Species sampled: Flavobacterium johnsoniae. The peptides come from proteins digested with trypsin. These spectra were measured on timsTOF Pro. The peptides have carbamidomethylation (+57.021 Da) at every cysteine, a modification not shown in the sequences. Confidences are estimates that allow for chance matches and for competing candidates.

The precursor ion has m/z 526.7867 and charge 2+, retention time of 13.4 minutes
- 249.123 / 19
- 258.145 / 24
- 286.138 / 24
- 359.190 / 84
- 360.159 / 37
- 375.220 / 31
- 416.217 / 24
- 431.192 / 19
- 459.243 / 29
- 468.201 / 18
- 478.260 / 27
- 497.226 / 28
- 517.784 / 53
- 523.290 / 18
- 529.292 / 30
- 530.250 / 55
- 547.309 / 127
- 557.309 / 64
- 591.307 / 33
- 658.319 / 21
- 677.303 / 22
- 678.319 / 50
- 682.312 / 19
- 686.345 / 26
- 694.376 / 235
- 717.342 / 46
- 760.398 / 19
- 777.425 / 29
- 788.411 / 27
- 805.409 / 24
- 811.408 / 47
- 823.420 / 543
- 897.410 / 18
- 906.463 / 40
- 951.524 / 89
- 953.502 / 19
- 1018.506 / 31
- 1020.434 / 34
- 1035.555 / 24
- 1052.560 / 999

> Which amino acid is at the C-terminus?
The residue is lysine (K).

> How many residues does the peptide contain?
9 residues in total.

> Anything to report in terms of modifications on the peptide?
None to report.

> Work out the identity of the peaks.
375.220 y3
547.309 y5
694.376 y6
823.420 y7
951.524 y8
359.190 b3
777.425 b7
906.463 b8
258.145 y2-H2O
529.292 y5-H2O
805.409 y7-H2O
760.398 b7-NH3
517.784 precursor-H2O++
1052.560 precursor
249.123 internal FT

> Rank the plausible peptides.
TKEFTAVEK
Confidence: 0.99